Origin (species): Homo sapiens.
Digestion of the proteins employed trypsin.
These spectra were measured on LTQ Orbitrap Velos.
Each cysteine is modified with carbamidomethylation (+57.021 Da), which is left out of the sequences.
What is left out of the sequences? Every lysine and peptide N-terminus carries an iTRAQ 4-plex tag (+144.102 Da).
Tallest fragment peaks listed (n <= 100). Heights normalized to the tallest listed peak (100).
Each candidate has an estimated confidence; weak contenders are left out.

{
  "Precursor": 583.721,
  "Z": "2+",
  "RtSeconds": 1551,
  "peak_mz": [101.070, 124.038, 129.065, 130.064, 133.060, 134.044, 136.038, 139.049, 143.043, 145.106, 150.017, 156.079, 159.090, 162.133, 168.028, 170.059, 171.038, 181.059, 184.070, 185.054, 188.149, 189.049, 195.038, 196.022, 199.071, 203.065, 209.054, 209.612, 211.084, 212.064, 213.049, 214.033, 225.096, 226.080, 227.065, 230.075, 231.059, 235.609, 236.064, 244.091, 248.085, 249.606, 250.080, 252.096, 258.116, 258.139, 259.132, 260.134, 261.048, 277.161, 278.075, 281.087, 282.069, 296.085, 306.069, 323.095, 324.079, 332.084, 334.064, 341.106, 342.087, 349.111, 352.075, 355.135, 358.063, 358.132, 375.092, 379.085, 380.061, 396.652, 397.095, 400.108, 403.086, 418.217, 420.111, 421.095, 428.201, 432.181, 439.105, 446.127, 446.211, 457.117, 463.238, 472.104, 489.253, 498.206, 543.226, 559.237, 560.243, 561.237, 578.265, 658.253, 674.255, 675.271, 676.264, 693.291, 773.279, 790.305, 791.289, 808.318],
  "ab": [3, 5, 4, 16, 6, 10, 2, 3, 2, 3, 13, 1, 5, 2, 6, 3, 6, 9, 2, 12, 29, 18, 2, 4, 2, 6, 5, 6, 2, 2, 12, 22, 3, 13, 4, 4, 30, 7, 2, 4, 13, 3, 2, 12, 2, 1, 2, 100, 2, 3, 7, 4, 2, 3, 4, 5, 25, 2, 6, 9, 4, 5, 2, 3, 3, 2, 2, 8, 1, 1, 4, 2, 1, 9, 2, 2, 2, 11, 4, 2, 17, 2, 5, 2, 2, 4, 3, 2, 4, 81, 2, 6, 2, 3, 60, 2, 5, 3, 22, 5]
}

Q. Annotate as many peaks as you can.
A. 101.070: immonium Q | 134.044: y1 | 145.106: intact tag | 159.090: immonium W | 230.075: y2-H2O | 231.059: y2-NH3 | 244.091: internal DQ | 248.085: y2 | 260.134: b1 | 358.132: y3-H2O | 418.217: a2 | 428.201: b2-H2O | 446.211: b2 | 543.226: b3-H2O | 561.237: b3 | 658.253: b4-H2O | 676.264: b4 | 773.279: b5-H2O | 791.289: b5

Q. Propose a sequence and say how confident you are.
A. DWDDDQND (prob. 0.99)

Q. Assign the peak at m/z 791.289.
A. Peak at m/z 791.289, assigned b5: the first 5 residues (DWDDD), charge 1+.